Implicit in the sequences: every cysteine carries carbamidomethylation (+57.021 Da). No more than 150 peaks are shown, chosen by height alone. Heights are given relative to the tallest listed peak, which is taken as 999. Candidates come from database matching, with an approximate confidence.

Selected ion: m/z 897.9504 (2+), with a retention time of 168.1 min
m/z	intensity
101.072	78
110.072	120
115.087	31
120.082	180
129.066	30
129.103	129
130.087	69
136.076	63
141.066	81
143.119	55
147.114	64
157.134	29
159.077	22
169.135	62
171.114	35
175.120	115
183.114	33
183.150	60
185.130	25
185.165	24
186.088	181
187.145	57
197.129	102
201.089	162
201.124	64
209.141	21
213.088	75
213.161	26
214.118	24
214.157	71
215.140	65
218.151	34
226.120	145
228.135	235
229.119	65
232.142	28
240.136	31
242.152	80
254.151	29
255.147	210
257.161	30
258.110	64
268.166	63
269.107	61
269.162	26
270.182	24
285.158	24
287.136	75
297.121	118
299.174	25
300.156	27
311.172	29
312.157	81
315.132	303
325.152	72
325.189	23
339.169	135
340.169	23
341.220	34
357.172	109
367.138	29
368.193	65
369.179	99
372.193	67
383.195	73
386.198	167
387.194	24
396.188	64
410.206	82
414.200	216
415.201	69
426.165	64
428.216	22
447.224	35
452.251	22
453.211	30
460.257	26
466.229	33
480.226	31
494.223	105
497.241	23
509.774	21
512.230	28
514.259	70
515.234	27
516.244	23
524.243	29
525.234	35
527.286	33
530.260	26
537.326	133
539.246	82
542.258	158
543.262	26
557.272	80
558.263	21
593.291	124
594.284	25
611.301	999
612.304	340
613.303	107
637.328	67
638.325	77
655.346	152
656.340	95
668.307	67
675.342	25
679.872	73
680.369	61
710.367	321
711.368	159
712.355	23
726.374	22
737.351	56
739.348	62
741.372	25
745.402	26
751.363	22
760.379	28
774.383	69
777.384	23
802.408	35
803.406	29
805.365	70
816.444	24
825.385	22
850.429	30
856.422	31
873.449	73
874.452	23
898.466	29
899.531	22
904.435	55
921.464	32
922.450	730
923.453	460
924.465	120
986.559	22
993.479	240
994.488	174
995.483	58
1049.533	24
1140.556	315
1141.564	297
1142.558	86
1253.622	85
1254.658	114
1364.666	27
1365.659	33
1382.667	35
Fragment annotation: 101.072 (immonium Q), 110.072 (immonium H), 120.082 (immonium F), 129.066 (int GA), 169.135 (int VP-28), 186.088 (b3), 197.129 (int VP), 201.089 (int AE), 201.124 (int EV-28), 213.088 (int PD), 214.157 (int QI-28), 226.120 (int PQ), 228.135 (int VQ), 229.119 (int EV), 242.152 (int QI), 255.147 (y2), 258.110 (int GAE), 269.107 (int MH), 287.136 (a4), 297.121 (b4-18), 300.156 (int AEV), 312.157 (int PDV), 315.132 (b4), 325.189 (int VPQ), 341.220 (int VQI), 383.195 (int APDV), 396.188 (b5-18), 414.200 (b5), 415.201 (b5 isotope), 428.216 (int AEVQ), 453.211 (y8-17^2), 460.257 (int QIFA), 494.223 (int PQMH), 497.241 (y9^2), 524.243 (b6-18), 525.234 (b6-17), 542.258 (b6), 543.262 (b6 isotope), 611.301 (y5), 612.304 (y5 isotope), 613.303 (y5 2nd isotope), 637.328 (b7-18), 638.325 (b7-17), 655.346 (b7), 668.307 (int PDVPQM), 710.367 (y6), 711.368 (y6 isotope), 802.408 (b8), 803.406 (b8 isotope), 825.385 (y7), 856.422 (b9-17), 873.449 (b9), 874.452 (b9 isotope), 904.435 (y8-18), 922.450 (y8), 923.453 (y8 isotope), 924.465 (y8 2nd isotope), 993.479 (y9), 994.488 (y9 isotope), 995.483 (y9 2nd isotope), 1140.556 (y10), 1141.564 (y10 isotope), 1253.622 (y11), 1364.666 (y12-17), 1365.659 (y12-17 isotope)
Shortlist:
* GGAEVQIFAPDVPQMHV (secure)
PTMs: none
Formula: C80H123N21O24S
Theoretical neutral mass: 1793.8771 Da
Precursor error: +5.1 ppm
Share of listed intensity explained: 67%
Backbone bonds with an ion: 11 of 16
Measured neutral mass: 1793.886 Da
Order not fixed by the main ion series: G1-A3, P13-M15, H16-V17

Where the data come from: Taxonomy: Homo sapiens. Sample details: method: Q Exactive, LC-MS/MS. Precursors were fragmented using HCD.